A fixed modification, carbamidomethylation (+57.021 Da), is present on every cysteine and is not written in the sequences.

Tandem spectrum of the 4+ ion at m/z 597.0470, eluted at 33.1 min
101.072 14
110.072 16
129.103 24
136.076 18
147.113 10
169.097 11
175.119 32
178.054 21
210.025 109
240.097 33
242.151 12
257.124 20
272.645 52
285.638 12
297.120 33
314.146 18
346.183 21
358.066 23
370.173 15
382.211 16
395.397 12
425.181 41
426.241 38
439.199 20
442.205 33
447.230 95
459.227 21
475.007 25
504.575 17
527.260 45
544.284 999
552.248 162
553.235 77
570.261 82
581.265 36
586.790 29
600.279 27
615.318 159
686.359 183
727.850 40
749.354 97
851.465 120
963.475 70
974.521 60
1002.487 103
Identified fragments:
- y1, 175.119
- y3, 346.183
- y4, 447.230
- y5, 544.284
- y5++, 272.645
- y6, 615.318
- y7, 686.359
- b3, 314.146
- b4, 442.205
- b5, 570.261
- y5-NH3, 527.260
- y20-H2O++, 963.475
- b3-NH3, 297.120
- b4-NH3, 425.181
- b5-H2O, 552.248
- b5-NH3, 553.235
- b12-H2O++, 600.279
- a1, 101.072
- PA internal, 169.097
- QQ internal, 257.124
- PTGN internal, 370.173
- PGVQ internal, 382.211
- immonium H, 110.072
Call: QGQQQPAAAAEHTPGVQAAPTGNR
How sure: 0.90
Mods: none | Molecular formula: C98H157N35O35 | Calculated mass: 2384.1581 Da | Precursor mass error: +0.3 ppm | Bonds covered: 9 of 23 | Precursor neutral mass: 2384.159 Da

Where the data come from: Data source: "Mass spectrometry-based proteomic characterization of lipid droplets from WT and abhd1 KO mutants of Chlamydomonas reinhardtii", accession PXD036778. Taxonomy: Chlamydomonas reinhardtii. Experimental condition: material: isolated lipid droplets; treatment: nitrogen starvation; genotype: wild type. Digestion was done with trypsin. Instrument for these spectra: Q Exactive HF.